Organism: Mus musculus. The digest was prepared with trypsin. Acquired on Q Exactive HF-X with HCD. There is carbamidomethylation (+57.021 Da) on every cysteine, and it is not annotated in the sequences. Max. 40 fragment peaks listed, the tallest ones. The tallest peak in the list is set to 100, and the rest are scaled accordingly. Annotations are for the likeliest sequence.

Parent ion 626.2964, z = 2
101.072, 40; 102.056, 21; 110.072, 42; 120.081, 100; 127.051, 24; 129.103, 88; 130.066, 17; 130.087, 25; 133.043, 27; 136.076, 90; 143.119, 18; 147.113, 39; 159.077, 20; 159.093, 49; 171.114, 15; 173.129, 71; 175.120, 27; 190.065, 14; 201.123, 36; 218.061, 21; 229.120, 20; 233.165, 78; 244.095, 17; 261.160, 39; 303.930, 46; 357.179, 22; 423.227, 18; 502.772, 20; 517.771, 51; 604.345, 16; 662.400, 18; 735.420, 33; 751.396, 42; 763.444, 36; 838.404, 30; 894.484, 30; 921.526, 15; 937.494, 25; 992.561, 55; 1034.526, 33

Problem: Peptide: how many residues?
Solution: Its length is 10 residues.

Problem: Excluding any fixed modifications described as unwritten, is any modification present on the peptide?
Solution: No modifications to list.

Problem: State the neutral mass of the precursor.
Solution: Subtract 1.00728 from the m/z and multiply the result by 2: 1250.578 Da.

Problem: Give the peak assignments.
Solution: immonium E (102.056), immonium F (120.081), y(1)-H2O (129.103), y(1)-NH3 (130.087), a(1) (133.043), y(1) (147.113), immonium W (159.093), a(2) (190.065), b(2) (218.061), y(3) (423.227), y(8)²⁺ (517.771), y(6) (751.396), y(7) (937.494), y(8) (1034.526)

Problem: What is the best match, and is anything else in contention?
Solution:
1. CGPWTNLFEK [99%]

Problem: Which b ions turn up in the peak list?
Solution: b2.

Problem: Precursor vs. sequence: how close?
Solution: With a calculated m/z of 626.2950, the error comes to +2.3 ppm.

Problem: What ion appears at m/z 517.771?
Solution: The ion y(8)²⁺ accounts for m/z 517.771: the last 8 residues (PWTNLFEK), charge 2+.

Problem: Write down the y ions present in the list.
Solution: y1, y3, y6, y7 and y8.